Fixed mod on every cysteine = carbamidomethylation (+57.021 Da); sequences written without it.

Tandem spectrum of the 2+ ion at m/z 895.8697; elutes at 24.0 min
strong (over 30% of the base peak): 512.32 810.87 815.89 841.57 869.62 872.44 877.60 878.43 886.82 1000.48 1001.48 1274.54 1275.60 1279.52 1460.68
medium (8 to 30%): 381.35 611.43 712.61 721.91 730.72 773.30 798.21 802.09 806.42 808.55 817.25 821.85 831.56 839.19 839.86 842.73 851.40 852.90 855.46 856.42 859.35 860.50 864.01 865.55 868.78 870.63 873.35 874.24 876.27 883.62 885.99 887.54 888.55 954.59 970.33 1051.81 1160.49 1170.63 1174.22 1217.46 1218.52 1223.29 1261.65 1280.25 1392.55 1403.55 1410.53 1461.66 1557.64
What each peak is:
mz,ion
381.35,y3 +FSK
512.32,y4 +M
611.43,y5 +V
872.44,y7 +CT
1000.48,y9 +GA
1160.49,y10 +C
1217.46,y11 +G
1274.54,y12 +G
1403.55,y13 +E
1460.68,y14 +G
810.87,y15++ +C
1279.52,b13
1410.53,b14 +M
1557.64,b15 +F
855.46,y7-NH3
773.30,b8-H2O
1392.55,b14-H2O
886.82,precursor-H2O++
873.35,y7 iso1
1001.48,y9 iso1
1218.52,y11 iso1
1275.60,y12 iso1
1461.66,y14 iso1
Suggested sequence: LGCGEGGCGACTVMFSK, probability 0.99
Modifications: only the fixed ones
Elemental formula: C71H115N21O25S4
Theoretical neutral mass: 1789.7256 Da
Matched intensity: 46%
Bonds covered: 12 of 16
Observed mass: 1789.725 Da

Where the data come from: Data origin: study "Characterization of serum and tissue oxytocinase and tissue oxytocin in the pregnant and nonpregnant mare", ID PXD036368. This sample is of Equus caballus origin. The study characterizes oxytocinase (LNPEP) and oxytocin (OXT) in mares across reproductive states and tissues. For LC-MS/MS, SDS-PAGE gel bands at the expected molecular weights of LNPEP (about 115-150 kDa) and OXT (about 10-17 kDa) were excised from equine tissue extracts to confirm protein identity. The protease here was trypsin. Instrument of acquisition: Orbitrap Fusion. Fragment masses are of low resolution, good to about 0.5 m/z.